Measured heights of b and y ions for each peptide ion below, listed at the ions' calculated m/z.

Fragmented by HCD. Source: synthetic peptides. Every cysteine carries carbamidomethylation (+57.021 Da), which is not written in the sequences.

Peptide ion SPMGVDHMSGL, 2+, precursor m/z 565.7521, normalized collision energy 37
132.102   54 (y(1))
185.092   100 (b(2))
189.123   25 (y(2))
276.155   15 (y(3))
316.133   9 (b(3))
362.658   15 (b(7)++)
373.154   13 (b(4))
407.196   7 (y(4))
428.178   12 (b(8)++)
522.236   24 (y(10)++)
544.255   29 (y(5))
587.249   20 (b(6))
659.282   22 (y(6))
724.308   20 (b(7))
815.372   77 (y(8))
946.412   60 (y(9))

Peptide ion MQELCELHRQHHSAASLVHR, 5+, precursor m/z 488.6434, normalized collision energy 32
156.593   14 (y(2)++)
175.119   44 (y(1))
206.127   16 (y(3)++)
260.106   31 (b(2))
262.669   12 (y(4)++)
306.185   13 (y(5)++)
312.178   100 (y(2))
341.703   6 (y(6)++)
377.222   3 (y(7)++)
389.149   10 (b(3))
411.246   90 (y(3))
420.738   5 (y(8)++)
489.267   72 (y(9)++)
512.607   5 (y(13)+++)
524.330   25 (y(4))
550.301   11 (y(14)+++)
611.362   40 (y(5))
646.659   50 (y(16)+++)
682.399   34 (y(6))
684.354   30 (y(17)+++)
699.877   4 (y(12)++)
727.368   4 (y(18)+++)
731.838   4 (b(11)++)
753.437   27 (y(7))
768.406   5 (y(13)++)
840.469   37 (y(8))

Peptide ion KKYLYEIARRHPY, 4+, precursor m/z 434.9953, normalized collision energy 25
129.102   7 (b(2)++)
182.081   19 (y(1))
267.176   3 (b(4)++)
279.134   11 (y(2))
304.844   2 (y(7)+++)
347.858   3 (y(8)+++)
348.708   6 (b(5)++)
400.220   8 (y(6)++)
402.212   12 (y(9)+++)
413.229   2 (b(6)++)
439.907   2 (y(10)+++)
456.762   44 (y(7)++)
486.949   5 (b(11)+++)
494.261   2 (y(11)+++)
521.283   100 (y(8)++)
536.960   11 (y(12)+++)
602.815   51 (y(9)++)
659.357   5 (y(10)++)
740.888   2 (y(11)++)